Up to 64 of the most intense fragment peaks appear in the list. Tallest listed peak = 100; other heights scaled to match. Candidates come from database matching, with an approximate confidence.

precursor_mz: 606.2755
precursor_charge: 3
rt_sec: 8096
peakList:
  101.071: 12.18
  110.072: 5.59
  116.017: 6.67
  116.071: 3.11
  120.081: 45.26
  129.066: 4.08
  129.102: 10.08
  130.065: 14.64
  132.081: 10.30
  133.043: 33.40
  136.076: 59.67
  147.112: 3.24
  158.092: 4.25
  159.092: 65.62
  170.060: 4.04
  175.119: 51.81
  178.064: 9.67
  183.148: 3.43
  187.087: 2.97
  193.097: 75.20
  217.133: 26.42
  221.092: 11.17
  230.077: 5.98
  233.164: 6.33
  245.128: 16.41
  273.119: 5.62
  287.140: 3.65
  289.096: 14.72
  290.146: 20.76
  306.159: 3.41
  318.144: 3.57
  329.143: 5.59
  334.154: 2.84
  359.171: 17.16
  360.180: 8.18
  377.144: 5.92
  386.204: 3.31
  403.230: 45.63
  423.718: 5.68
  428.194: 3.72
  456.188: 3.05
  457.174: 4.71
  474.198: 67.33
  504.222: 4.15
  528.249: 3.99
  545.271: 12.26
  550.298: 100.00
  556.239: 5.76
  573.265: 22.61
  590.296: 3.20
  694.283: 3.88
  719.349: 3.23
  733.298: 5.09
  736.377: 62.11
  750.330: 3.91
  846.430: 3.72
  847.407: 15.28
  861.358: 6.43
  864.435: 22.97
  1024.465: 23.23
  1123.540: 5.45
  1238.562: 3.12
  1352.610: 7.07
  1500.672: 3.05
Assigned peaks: 175.119 is y1 +R; 290.146 is y2 +D; 403.230 is y3 +I; 550.298 is y4 +F; 736.377 is y5 +W; 864.435 is y6 +Q; 1024.465 is y7 +C(cam); 1123.540 is y8 +V; 1238.562 is y9 +D; 1352.610 is y10 +N; 221.092 is b2 +GY; 318.144 is b3 +P; 694.283 is b6 +FND; 158.092 is y1-NH3; 273.119 is y2-NH3; 386.204 is y3-NH3; 719.349 is y5-NH3; 360.180 is y5-NH3 2+; 846.430 is y6-H2O; 847.407 is y6-NH3; 423.718 is y6-H2O 2+; 504.222 is y7-NH3 2+; 193.097 is a2; 217.133 is PF-CO internal; 230.077 is ND internal; 245.128 is PF internal; 289.096 is C(cam)Q internal; 306.159 is WF-CO internal; 329.143 is NDV internal; 334.154 is WF internal; 359.171 is PFN internal; 377.144 is FND internal; 474.198 is PFND internal; 573.265 is PFNDV internal; 733.298 is PFNDVC(cam) internal; 101.071 is imm. Q; 120.081 is imm. F; 133.043 is imm. C(cam); 136.076 is imm. Y; 159.092 is imm. W
Proposed peptide: GYPFNDVC(cam)QWFIDR - confident, 99%
Modifications: carbamidomethylation on C8; Formula: C84H113N21O23S; Calculated mass: 1815.8039 Da; Precursor mass error: +0.4 ppm; Share of listed intensity explained: 87%; Protein's organism: Mus musculus; Precursor neutral mass: 1815.805 Da; Order taken from the database: G1-Y2

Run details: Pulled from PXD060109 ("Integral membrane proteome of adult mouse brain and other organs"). The sample analysed here came from Mus musculus. Experimental condition: genotype: wild type; material: skeletal muscle; extract: integral membrane fraction (carbonate-extracted); time: adult. Proteolysis: trypsin.